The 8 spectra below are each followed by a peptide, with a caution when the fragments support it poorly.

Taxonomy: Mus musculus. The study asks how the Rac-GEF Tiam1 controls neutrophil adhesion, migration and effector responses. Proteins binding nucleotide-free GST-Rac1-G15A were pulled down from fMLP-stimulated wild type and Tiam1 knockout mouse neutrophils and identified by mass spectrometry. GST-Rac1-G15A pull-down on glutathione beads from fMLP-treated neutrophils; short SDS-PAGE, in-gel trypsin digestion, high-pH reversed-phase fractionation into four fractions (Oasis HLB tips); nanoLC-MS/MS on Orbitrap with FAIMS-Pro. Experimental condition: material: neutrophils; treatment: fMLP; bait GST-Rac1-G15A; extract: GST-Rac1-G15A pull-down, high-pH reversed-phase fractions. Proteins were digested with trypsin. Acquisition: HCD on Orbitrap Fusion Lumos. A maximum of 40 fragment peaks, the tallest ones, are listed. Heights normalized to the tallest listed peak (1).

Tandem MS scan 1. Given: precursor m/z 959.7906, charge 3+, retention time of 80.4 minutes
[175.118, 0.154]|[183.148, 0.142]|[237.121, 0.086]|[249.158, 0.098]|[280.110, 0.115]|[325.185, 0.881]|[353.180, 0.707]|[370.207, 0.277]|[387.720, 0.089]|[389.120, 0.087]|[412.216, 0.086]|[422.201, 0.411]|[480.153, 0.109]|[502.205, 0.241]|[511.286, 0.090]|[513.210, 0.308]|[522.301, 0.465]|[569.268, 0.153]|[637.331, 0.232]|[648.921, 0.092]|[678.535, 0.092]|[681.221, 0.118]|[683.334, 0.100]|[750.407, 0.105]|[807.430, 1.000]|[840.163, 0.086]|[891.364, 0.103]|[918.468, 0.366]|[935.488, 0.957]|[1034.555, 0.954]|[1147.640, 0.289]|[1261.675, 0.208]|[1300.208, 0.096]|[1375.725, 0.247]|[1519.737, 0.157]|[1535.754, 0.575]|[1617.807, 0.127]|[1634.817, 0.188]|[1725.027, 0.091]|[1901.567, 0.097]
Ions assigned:
175.118  y1+ +R
522.301  y4+ +SFI
637.331  y5+ +D
750.407  y6+ +I
807.430  y7+ +G
935.488  y8+ +Q
1034.555  y9+ +V
1147.640  y10+ +L
1261.675  y11+ +N
1375.725  y12+ +N
1535.754  y13+ +C[+57.0215]
1634.817  y14+ +V
353.180  b4+
513.210  b5+ +C[+57.0215]
918.468  y8-NH3+
1617.807  y14-NH3+
325.185  a4+
389.120  int C[+57.0215]NN
480.153  int C[+57.0215]FGD
502.205  int C[+57.0215]NNL
Match: [-17.0265]-QAGIC[+57.0215]FGDSGGPLVC[+57.0215]NNLVQGIDSFIR
Estimated confidence: near certain
Not ruled out: none
Theoretical neutral mass: 2876.3585 Da | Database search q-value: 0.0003 | Measured neutral mass: 2876.350 Da | Residues whose order the peaks leave open: Q1-I4, F6-L13, S24-I26

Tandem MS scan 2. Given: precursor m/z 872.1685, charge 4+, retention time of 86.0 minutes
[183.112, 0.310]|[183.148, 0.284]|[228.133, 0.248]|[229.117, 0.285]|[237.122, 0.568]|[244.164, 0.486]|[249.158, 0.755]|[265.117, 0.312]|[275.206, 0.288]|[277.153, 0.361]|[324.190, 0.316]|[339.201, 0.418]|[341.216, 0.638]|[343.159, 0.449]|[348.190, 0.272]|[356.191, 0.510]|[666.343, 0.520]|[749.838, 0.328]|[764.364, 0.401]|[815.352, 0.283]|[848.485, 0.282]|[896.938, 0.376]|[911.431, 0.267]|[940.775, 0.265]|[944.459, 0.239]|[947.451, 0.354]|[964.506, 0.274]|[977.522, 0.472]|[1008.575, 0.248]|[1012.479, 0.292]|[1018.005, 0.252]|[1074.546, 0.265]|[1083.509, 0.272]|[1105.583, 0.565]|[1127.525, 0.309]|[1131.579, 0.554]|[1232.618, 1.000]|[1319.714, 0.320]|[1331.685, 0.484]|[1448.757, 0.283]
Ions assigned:
275.206  y2+ +KK
848.485  y7+
977.522  y8+ +E
1105.583  y9+ +Q
1319.714  y11+ +TL
1448.757  y12+ +E
940.775  y23+++
324.190  b3+ +[-17.0265]-QVL
666.343  b6+ +DNL
183.112  a2+
343.159  int LDN
Match: [-17.0265]-QVLDNLTMEKSDLEM[+15.9949]QYETLQEELM[+15.9949]ALKK
Estimated confidence: toss-up
Not ruled out: [-17.0265]-QVLDNLTM[+15.9949]EKSDLEMQYETLQEELM[+15.9949]ALKK - toss-up
Measured neutral mass: 3484.645 Da

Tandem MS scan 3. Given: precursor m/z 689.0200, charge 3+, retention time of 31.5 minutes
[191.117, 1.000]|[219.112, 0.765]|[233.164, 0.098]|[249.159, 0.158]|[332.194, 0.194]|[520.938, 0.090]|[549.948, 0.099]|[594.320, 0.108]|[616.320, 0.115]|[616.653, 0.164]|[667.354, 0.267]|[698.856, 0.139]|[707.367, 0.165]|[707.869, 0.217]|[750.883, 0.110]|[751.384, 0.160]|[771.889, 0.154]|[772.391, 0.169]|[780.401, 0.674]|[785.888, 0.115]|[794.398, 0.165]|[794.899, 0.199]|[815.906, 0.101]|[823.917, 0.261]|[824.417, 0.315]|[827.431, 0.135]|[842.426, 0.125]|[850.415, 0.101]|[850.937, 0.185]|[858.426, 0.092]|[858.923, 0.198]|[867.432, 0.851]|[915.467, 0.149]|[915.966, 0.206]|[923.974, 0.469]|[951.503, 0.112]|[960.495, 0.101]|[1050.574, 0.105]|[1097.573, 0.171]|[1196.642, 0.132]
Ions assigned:
827.431  y8+
1097.573  y10+ +NR
1196.642  y11+ +V
667.354  y12++ +H
780.401  y14++ +PE
823.917  y15++ +S
923.974  y17++ +LS
616.320  y17+++
219.112  b2+ +AF
332.194  b3+ +L
867.432  b16++
771.889  y14-NH3++
915.467  y17-NH3++
858.426  b16-H2O++
858.923  b16-NH3++
191.117  a2+
616.653  y17+++ M+1
772.391  y14-NH3++ M+1
824.417  y15++ M+1
915.966  y17-NH3++ M+1
Match: AFLSSPEHVNRPINGNGKQ
Estimated confidence: near certain
Not ruled out: none
Theoretical neutral mass: 2064.0501 Da | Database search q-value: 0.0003 | Measured neutral mass: 2064.038 Da | Residues whose order the peaks leave open: A1-F2, P6-E7, N10-R11, P12-N16, G17-Q19

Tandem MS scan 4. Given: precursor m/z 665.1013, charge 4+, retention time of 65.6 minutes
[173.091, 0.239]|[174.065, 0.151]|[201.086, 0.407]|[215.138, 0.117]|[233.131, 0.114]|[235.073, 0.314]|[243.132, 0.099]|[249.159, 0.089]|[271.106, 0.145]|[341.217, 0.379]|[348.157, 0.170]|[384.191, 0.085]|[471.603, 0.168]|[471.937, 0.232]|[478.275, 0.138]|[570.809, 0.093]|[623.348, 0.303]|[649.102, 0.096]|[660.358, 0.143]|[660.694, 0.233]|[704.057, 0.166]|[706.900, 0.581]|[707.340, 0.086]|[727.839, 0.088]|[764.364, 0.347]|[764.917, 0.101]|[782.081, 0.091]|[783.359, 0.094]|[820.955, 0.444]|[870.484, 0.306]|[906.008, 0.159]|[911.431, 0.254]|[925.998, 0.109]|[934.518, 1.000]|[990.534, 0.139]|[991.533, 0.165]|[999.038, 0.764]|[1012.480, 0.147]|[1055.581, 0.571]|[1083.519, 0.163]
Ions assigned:
706.900  y12++
471.603  y12+++
820.955  y14++ +LD
870.484  y15++ +V
906.008  y16++ +A
934.518  y17++ +G
623.348  y17+++
999.038  y18++ +E
1055.581  y19++ +L
704.057  y19+++
782.081  y21+++ +SM[+15.9949]
201.086  b2+ +AE
925.998  y17-NH3++
990.534  y18-NH3++
173.091  a2+
649.102  p-CH4SO++++
215.138  int EI-CO
235.073  int SM[+15.9949]
243.132  int EI
341.217  int GAVL
348.157  int ISM[+15.9949]
471.937  y12+++ M+1
Match: AEISM[+15.9949]LEGAVLDIRYGVSRIAYSK
Estimated confidence: very likely
Not ruled out: none
Theoretical neutral mass: 2656.3894 Da | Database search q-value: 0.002 | Measured neutral mass: 2656.376 Da | Residues whose order the peaks leave open: A1-E2, S4-M5, L11-D12, I13-K24

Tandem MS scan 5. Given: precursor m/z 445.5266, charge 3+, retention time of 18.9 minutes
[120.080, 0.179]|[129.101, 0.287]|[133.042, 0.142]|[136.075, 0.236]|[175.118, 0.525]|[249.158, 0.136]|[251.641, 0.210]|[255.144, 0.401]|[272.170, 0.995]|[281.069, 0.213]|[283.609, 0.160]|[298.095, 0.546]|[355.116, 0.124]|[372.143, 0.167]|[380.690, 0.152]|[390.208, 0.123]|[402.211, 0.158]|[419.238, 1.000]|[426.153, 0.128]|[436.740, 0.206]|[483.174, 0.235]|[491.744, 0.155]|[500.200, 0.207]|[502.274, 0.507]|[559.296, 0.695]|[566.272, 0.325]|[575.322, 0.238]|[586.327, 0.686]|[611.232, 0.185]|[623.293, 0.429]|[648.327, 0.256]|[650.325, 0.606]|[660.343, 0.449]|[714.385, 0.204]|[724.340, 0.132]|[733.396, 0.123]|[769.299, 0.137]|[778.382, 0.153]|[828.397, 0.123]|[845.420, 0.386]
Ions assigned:
175.118  y1+ +R
272.170  y2+ +P
419.238  y3+ +F
566.272  y4+ +M[+15.9949]
623.293  y5+ +G
724.340  y6+ +T
426.153  b4+
483.174  b5+ +G
611.232  b6+ +Q
769.299  b8+ +TG
255.144  y2-NH3+
402.211  y3-NH3+
502.274  y4-CH4SO+
559.296  y5-CH4SO+
660.343  y6-CH4SO+
845.420  y8-CH4SO+
355.116  int C[+57.0215]HG
120.080  F immonium
133.042  C(cam) immonium
Match: GAC[+57.0215]HGQTGM[+15.9949]FPR
Estimated confidence: near certain
Not ruled out: none
Theoretical neutral mass: 1333.5656 Da | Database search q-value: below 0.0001 | Measured neutral mass: 1333.558 Da | Residues whose order the peaks leave open: G1-H4

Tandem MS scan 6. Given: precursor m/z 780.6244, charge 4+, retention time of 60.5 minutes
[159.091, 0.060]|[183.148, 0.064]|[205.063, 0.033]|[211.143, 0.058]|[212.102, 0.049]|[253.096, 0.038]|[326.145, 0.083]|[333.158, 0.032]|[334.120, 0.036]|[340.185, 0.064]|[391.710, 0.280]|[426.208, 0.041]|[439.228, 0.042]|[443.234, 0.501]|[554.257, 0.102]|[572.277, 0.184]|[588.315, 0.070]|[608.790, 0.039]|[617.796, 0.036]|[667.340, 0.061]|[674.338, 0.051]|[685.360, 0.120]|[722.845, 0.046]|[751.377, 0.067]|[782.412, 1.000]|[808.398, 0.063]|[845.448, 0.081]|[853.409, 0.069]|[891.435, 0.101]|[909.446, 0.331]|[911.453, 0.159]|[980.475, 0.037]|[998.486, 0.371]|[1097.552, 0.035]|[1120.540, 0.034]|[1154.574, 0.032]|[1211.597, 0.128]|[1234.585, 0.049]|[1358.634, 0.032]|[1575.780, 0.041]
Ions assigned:
443.234  y4+
572.277  y5+ +E
685.360  y6+ +L
782.412  y7+ +P
391.710  y7++
911.453  y8+ +E
998.486  y9+ +S
1097.552  y10+ +V
1154.574  y11+ +G
1211.597  y12+ +G
1358.634  y13+ +M[+15.9949]
588.315  b5+
751.377  b6+ +Y
808.398  b7+ +G
909.446  b8+ +T
1120.540  b10+ +PN
1234.585  b11+ +N
617.796  b11++
674.338  b12++ +I
1575.780  b14+ +DI
426.208  y4-NH3+
980.475  y9-H2O+
845.448  b8-CH4SO+
891.435  b8-H2O+
608.790  b11-H2O++
722.845  b13-H2O++
183.148  int PL-CO
205.063  int M[+15.9949]G
211.143  int PL
212.102  int PN
326.145  int PNN
334.120  int WM[+15.9949]
340.185  int EPL
439.228  int PNNI
554.257  int PNNID
667.340  int PNNIDI
159.091  W immonium
Match: KLM[+15.9949]AQYGTPNNIDIWM[+15.9949]GGVSEPLEPNGR
Estimated confidence: near certain
Not ruled out: none
Theoretical neutral mass: 3118.4852 Da | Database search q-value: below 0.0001 | Measured neutral mass: 3118.468 Da | Residues whose order the peaks leave open: K1-Q5, P9-N10, D13-I14, P25-R28

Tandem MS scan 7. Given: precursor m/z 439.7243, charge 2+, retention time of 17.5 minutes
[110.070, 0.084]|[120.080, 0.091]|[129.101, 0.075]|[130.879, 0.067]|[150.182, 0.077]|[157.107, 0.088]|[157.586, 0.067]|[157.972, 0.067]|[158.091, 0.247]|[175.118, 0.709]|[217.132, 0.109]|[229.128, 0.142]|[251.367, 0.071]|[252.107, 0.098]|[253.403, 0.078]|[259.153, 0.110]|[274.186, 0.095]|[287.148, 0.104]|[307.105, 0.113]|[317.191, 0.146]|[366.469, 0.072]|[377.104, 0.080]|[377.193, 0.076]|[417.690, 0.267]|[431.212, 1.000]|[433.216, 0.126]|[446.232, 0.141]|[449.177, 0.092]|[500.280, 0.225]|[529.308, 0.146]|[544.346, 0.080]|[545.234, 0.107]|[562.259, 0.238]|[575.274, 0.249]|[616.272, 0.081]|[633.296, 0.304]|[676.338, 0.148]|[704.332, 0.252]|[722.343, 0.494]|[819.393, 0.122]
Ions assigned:
175.118  y1+ +R
317.191  y3+ +AA
446.232  y4+ +E
575.274  y5+ +E
722.343  y6+ +F
433.216  b3+ +RFE
562.259  b4+ +E
633.296  b5+ +A
704.332  b6+ +A
157.107  y1-H2O+
158.091  y1-NH3+
229.128  y2-NH3+
287.148  b2-NH3+
545.234  b4-NH3+
616.272  b5-NH3+
676.338  a6+
431.212  p-NH3++
120.080  F immonium
Match: RFEEAAR
Estimated confidence: near certain
Not ruled out: none
Theoretical neutral mass: 877.4406 Da | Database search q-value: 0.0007 | Measured neutral mass: 877.434 Da | Residues whose order the peaks leave open: none

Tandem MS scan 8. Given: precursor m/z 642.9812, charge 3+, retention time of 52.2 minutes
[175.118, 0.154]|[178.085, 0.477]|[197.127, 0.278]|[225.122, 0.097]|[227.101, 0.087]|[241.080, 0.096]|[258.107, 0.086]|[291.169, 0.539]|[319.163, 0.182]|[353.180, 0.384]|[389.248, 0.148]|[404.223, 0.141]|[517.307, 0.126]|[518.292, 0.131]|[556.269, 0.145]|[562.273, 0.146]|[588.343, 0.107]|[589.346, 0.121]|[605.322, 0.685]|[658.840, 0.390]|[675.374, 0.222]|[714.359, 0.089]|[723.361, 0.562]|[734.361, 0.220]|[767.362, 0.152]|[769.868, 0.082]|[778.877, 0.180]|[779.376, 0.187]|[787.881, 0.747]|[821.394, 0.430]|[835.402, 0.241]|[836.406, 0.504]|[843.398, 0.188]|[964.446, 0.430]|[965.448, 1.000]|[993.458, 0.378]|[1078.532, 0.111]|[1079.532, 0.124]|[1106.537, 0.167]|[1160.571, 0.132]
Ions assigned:
175.118  y1+ +R
389.248  y3+ +LT
518.292  y4+ +E
605.322  y5+ +S
734.361  y6+ +E
821.394  y7+ +S
1160.571  y10+ +PEL
658.840  y11++ +R
723.361  y12++ +E
787.881  y13++ +E
225.122  b2+ +[-17.0265]-QL
353.180  b3+ +Q
767.362  b6+ +EER
993.458  b8+ +PE
1106.537  b9+ +L
714.359  y12-H2O++
778.877  y13-H2O++
779.376  y13-NH3++
843.398  y14-NH3++
197.127  a2+
227.101  int PE
258.107  int QE
Match: [-17.0265]-QLQEERPELSESELTR
Estimated confidence: near certain
Not ruled out: none
Theoretical neutral mass: 1925.9330 Da | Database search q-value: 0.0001 | Measured neutral mass: 1925.922 Da | Residues whose order the peaks leave open: Q1-L2, P7-E8, L14-T15